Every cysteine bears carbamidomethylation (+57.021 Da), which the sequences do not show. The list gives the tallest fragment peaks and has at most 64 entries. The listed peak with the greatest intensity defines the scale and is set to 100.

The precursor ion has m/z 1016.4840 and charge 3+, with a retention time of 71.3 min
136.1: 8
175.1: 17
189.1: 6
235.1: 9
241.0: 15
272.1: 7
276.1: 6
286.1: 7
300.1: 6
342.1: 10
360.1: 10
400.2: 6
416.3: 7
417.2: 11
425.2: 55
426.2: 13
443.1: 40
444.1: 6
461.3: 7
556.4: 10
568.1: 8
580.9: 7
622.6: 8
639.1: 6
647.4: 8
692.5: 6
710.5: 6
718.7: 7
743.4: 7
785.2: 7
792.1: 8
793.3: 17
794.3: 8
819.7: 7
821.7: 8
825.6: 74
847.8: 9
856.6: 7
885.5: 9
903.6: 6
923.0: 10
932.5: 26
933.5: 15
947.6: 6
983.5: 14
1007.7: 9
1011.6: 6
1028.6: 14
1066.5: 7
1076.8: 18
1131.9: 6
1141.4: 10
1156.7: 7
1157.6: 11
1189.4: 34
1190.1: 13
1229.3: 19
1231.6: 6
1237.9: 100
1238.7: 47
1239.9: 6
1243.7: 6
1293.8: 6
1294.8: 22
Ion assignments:
mz,ion
175.1,y1
932.5,y7
1243.7,y10
743.4,y12^2
821.7,y13^2
947.6,y15^2
1189.4,y20^2
793.3,y20^3
1237.9,y21^2
825.6,y21^3
360.1,b3
461.3,b4
286.1,y2-NH3
416.3,y3-H2O
417.2,y3-NH3
241.0,b2-H2O
342.1,b3-H2O
443.1,b4-H2O
556.4,b5-H2O
444.1,b4-H2O isotope
933.5,y7 isotope
Suggested sequence: [+42.0106]-TDTTLPPEGEAHDRIEPVDIQQEMQR
Certainty: high
Mods: acetylation on the N-terminus
Calculated monoisotopic mass: 3046.4302 Da
Share of listed intensity explained: 48%
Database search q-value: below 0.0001
Protein: DNA gyrase subunit A (gyrA, P48354)
Position in protein: 2-27
Protein's organism: Mycolicibacterium smegmatis
Order taken from the database: T1-T3, P7-A11, H12-D13, I15-E16, P17-D19, I20-Q25

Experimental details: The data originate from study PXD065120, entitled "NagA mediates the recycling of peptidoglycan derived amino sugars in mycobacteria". Species: Mycolicibacterium smegmatis. Whole-cell proteomics of Mycobacterium smegmatis wild type and a nagA deletion mutant grown in 7H9 medium to mid-exponential phase. The study asks how loss of the GlcNAc-6-P deacetylase NagA changes cell wall related protein abundance. The sample: material: whole cells; medium: Middlebrook 7H9; time: mid-exponential phase (OD600 0.8); genotype: wild type. Proteins were proteolysed with trypsin. The instrument in this experiment was Orbitrap Fusion. The fragment scans are low resolution (about ±0.5 m/z).